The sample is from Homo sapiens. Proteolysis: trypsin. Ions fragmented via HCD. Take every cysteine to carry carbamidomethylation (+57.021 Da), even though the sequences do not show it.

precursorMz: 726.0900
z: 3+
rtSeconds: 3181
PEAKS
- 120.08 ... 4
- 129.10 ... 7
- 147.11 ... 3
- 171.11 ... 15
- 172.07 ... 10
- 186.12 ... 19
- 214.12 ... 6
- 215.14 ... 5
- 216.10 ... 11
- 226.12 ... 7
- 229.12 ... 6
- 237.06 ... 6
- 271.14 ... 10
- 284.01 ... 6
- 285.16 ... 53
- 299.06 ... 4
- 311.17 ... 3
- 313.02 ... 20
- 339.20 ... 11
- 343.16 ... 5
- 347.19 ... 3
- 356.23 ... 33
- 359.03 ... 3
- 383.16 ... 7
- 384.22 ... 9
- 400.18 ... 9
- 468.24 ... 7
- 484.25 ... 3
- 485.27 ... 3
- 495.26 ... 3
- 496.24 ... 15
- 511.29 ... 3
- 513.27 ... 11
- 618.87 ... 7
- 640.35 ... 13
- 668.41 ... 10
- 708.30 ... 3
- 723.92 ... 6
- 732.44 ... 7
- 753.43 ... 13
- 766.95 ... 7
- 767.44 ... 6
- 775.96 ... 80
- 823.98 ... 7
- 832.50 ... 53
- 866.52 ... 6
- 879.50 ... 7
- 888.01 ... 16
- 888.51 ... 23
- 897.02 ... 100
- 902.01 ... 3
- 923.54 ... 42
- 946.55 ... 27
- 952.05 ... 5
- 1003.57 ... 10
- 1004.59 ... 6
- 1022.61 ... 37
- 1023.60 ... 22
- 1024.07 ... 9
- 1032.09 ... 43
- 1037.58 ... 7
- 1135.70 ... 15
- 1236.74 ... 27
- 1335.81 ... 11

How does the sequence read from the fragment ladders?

Precursor: m/z 726.0900; charge: 3+; neutral mass: 2175.248 Da.

The y series is read from the C-terminus and starts from water plus a proton (19.018):
y1 147.11: +128.09 = K
y3 347.19: +200.08 = possibly A + E
y4 484.25: +137.06 = H
y5 640.35: +156.10 = R
y6 753.43: +113.08 = L/I
y7 866.52: +113.09 = L/I
y8 923.54: +57.02 = G
y9 1022.61: +99.07 = V
y10 1135.70: +113.09 = L/I
y11 1236.74: +101.04 = T
y12 1335.81: +99.07 = V
What remains between the final y ion and the whole peptide (MH+)? 840.45 = an unassigned stretch

We read the b series from the N-terminus, starting from a proton (1.007):
b2 171.11: +170.10 = possibly A + V, or G + L/I
b3 285.16: +114.05 = N
b4 384.22: +99.06 = V
b5 513.27: +129.05 = E

Given the precursor mass, the b ion at 513.27 and the y ion at 1335.81 break bonds that are 328.18 apart: an unassigned stretch

That gives [gap 170.10]NVE[gap 328.18]VTLVGLLRH[gap 200.08]K; these steps do not settle the rest. L = Leu or Ile.

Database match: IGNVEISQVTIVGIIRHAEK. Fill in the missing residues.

170.10 = IG (calculated 170.106)
328.18 = ISQ (calculated 328.175)
200.08 = AE (calculated 200.080)
Whole peptide: calculated 2175.238 Da, measured 2175.248.

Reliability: 99%
Marked peaks:
147.11 y1
347.19 y3
484.25 y4
640.35 y5
753.43 y6
866.52 y7
923.54 y8
1022.61 y9
1135.70 y10
1236.74 y11
618.87 y11 2+
1335.81 y12
668.41 y12 2+
732.44 y13 2+
775.96 y14 2+
832.50 y15 2+
897.02 y16 2+
946.55 y17 2+
1003.57 y18 2+
1032.09 y19 2+
171.11 b2
285.16 b3
384.22 b4
513.27 b5
129.10 y1-H2O
1004.59 y9-H2O
723.92 y13-NH3 2+
766.95 y14-H2O 2+
767.44 y14-NH3 2+
823.98 y15-NH3 2+
888.01 y16-H2O 2+
888.51 y16-NH3 2+
495.26 b5-H2O
496.24 b5-NH3
356.23 a4
485.27 a5
172.07 internal GN
186.12 internal NV-CO
214.12 internal NV
215.14 internal TI
216.10 internal SQ
229.12 internal VE
271.14 internal GNV
343.16 internal NVE
400.18 internal GNVE